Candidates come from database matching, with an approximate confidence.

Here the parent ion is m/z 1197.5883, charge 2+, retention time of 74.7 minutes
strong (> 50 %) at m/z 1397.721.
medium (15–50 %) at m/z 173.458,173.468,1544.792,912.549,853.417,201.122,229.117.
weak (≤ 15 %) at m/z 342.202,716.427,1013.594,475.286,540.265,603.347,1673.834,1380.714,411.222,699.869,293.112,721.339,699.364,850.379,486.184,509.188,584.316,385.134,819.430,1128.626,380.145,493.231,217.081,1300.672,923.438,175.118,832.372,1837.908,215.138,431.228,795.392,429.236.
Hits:
  DLLSEYEFPGDDTPVIQGSALK, 99%
Modifications: none
Theoretical neutral mass: 2393.1638 Da
Mass error: -0.7 ppm
Matched intensity: 74%
Bond coverage: 13 of 21
Precursor neutral mass: 2393.162 Da
Peak annotations:
475.286 → y5+
603.347 → y6+
716.427 → y7+
912.549 → y9+
1013.594 → y10+
1128.626 → y11+
1300.672 → y13+
1397.721 → y14+
699.364 → y14++
1544.792 → y15+
1673.834 → y16+
229.117 → b2+
342.202 → b3+
429.236 → b4+
721.339 → b6+
850.379 → b7+
411.222 → b4-H2O+
540.265 → b5-H2O+
832.372 → b7-H2O+
201.122 → a2+
217.081 → internal-SE
293.112 → internal-EY
380.145 → internal-SEY
385.134 → internal-PGDD
486.184 → internal-PGDDT
493.231 → internal-LSEY
509.188 → internal-SEYE
699.869 → y14++ iso1

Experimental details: The proteins underwent trypsin digestion. Mass spectrometer Orbitrap Fusion, fragmentation HCD.